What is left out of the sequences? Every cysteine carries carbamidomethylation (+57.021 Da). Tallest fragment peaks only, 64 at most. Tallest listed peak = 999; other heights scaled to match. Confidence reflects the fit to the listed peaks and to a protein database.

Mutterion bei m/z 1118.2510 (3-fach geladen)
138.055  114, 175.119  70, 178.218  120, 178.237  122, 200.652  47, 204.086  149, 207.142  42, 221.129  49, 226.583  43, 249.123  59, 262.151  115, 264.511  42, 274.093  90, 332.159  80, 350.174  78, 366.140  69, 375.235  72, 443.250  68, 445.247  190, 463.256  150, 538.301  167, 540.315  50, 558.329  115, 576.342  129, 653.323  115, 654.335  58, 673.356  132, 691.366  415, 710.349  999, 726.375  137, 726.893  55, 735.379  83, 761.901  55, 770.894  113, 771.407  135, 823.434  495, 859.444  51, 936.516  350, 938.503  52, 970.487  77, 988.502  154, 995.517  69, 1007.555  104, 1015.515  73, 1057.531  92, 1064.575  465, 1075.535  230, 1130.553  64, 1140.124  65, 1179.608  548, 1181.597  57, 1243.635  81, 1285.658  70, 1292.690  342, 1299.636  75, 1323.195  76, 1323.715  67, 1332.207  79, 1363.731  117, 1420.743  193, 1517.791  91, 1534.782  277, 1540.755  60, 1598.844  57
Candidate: TFTLLDPEASPLTTAFLNGALDGALLGDYLSR - high
Mods: none
Error: +2.2 ppm
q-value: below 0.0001
Annotation:
138.055  114 (?), 175.119  70 (y1), 178.218  120 (?), 178.237  122 (?), 200.652  47 (?), 204.086  149 (?), 207.142  42 (?), 221.129  49 (a2), 226.583  43 (?), 249.123  59 (b2), 262.151  115 (y2), 264.511  42 (?), 274.093  90 (?), 332.159  80 (b3-H2O), 350.174  78 (b3), 366.140  69 (?), 375.235  72 (y3), 443.250  68 (int(TLLD)), 445.247  190 (b4-H2O), 463.256  150 (b4), 538.301  167 (y4), 540.315  50 (?), 558.329  115 (b5-H2O), 576.342  129 (b5), 653.323  115 (y5), 654.335  58 (?), 673.356  132 (b6-H2O), 691.366  415 (b6), 710.349  999 (y6), 726.375  137 (?), 726.893  55 (?), 735.379  83 (?), 761.901  55 (?), 770.894  113 (?), 771.407  135 (?), 823.434  495 (y7), 859.444  51 (?), 936.516  350 (y8), 938.503  52 (?), 970.487  77 (b9-H2O), 988.502  154 (b9), 995.517  69 (?), 1007.555  104 (y9), 1015.515  73 (?), 1057.531  92 (b10-H2O), 1064.575  465 (y10), 1075.535  230 (b10), 1130.553  64 (?), 1140.124  65 (?), 1179.608  548 (y11), 1181.597  57 (?), 1243.635  81 (?), 1285.658  70 (b12), 1292.690  342 (y12), 1299.636  75 (?), 1323.195  76 (y26-NH3 2+), 1323.715  67 (?), 1332.207  79 (?), 1363.731  117 (y13), 1420.743  193 (y14), 1517.791  91 (?), 1534.782  277 (y15), 1540.755  60 (?), 1598.844  57 (?)

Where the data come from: The digestion used trypsin. Data were collected with HCD fragmentation on Orbitrap Fusion Lumos.